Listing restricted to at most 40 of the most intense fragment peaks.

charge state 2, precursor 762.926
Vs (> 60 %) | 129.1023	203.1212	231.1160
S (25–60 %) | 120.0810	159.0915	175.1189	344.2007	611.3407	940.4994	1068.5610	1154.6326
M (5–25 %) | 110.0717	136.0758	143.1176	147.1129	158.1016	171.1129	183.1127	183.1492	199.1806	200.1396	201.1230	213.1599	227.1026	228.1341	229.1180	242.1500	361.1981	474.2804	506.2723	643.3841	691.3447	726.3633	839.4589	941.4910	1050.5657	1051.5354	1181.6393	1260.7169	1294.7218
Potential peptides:
* MVLLQTLDHLWR: 99%
Formula: C70H113N19O17S
Matched intensity: 56%
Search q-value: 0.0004
Measured neutral mass: 1523.837 Da
Annotation: 110.07 [immonium H], 159.09 [immonium W], 175.12 [y1], 201.12 [int(LD-CO)], 203.12 [a2], 213.16 [int(VL)], 229.12 [int(LD)], 231.12 [b2], 242.15 [int(LQ)], 344.20 [b3], 361.20 [y2], 474.28 [y3], 611.34 [y4], 726.36 [y5], 839.46 [y6], 940.50 [y7], 1051.54 [y8-NH3], 1068.56 [y8], 1181.64 [y9], 1294.72 [y10]

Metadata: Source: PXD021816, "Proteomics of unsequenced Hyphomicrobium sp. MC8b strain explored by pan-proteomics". In terms of species, the sample is from Hyphomicrobium sp. MC8b. Cell pellets lysed in LDS buffer with bead beating; short SDS-PAGE, single gel band in-gel trypsin digestion; nanoLC C18 90-min gradient on Q Exactive HF, Top20 data-dependent HCD, label-free quantification. The sample: strain: MC8b; material: cells; medium: mineral minimal medium; time: exponential phase; genome: PRJEB40967. enzyme=trypsin. Spectra were acquired on Q Exactive HF.